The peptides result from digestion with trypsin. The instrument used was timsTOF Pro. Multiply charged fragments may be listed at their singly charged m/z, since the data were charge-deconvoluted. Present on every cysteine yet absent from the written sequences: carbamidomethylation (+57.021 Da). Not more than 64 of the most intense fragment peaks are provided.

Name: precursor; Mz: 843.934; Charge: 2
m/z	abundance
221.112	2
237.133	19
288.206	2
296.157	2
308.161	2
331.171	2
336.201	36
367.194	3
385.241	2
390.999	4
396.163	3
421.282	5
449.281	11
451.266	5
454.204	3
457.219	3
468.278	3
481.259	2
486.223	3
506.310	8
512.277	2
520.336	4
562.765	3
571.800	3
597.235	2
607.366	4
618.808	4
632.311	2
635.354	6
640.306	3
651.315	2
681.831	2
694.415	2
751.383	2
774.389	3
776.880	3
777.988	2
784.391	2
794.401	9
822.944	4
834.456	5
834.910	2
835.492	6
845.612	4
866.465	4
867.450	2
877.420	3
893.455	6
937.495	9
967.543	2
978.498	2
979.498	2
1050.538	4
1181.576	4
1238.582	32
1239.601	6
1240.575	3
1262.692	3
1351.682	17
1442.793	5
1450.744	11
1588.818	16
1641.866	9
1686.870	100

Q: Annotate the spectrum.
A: 1686.870: precursor, 336.201: b3, 1238.582: y11, 237.133: b2, 1351.682: y12, 449.281: b4, 1450.744: y13, 937.495: y8, 794.401: y14++, 506.310: b5, 635.354: b6, 451.266: y3, 866.465: y7, 1181.576: y10, 618.808: b12++, 288.206: y2

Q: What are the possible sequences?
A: VHVIGEDAACIAYIR (prob. 99%)

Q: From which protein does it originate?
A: Calcium/calmodulin-dependent protein kinase type II subunit beta (CAMK2B, Q13554), residues 607 to 621 (shared; other genes: 1).